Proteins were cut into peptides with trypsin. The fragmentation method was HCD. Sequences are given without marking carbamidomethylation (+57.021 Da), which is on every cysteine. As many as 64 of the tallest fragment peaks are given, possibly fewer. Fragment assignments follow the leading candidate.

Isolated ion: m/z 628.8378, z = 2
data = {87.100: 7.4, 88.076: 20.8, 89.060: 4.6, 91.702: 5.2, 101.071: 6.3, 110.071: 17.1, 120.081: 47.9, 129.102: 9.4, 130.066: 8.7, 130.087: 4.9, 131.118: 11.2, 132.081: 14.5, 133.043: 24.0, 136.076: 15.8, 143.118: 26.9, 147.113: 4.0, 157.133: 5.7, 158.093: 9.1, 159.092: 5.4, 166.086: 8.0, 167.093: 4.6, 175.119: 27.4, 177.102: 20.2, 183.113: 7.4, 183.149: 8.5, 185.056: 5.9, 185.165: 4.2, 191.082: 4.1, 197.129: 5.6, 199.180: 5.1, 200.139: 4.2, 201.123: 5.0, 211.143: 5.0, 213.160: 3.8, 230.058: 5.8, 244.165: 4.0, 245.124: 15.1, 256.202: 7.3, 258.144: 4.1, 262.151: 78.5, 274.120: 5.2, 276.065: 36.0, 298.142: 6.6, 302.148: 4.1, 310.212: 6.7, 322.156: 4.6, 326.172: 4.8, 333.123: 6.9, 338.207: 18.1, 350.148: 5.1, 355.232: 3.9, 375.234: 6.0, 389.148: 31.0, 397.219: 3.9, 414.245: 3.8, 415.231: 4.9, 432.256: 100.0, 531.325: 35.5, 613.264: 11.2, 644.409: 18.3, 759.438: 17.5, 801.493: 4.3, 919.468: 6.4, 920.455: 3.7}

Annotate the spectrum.
101.071 [imm(Q)]; 133.043 [imm(C(cam))]; 158.093 [y1-NH3]; 175.119 [y1]; 183.113 [int IS-H2O]; 185.165 [int LV-CO]; 197.129 [a2]; 201.123 [int IS]; 213.160 [int LV]; 245.124 [y2-NH3]; 258.144 [int GIS]; 262.151 [y2]; 274.120 [int LC]; 276.065 [int CD]; 310.212 [a3]; 338.207 [b3]; 375.234 [y3]; 389.148 [int LCD]; 414.245 [y4-H2O]; 415.231 [y4-NH3]; 432.256 [y4]; 531.325 [y5]; 613.264 [b5]; 644.409 [y6]; 759.438 [y7]; 919.468 [y8]

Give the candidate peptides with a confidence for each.
[Gln->pyro-Glu]-QLLCDLVGISR
Confidence in the match: near certain, 99%
Competing matches: none found

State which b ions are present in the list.
b3 and b5.

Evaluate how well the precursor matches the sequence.
Calculated m/z: 628.8370; error: +1.3 ppm.

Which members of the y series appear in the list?
y1, y2, y3, y4, y5, y6, y7 and y8.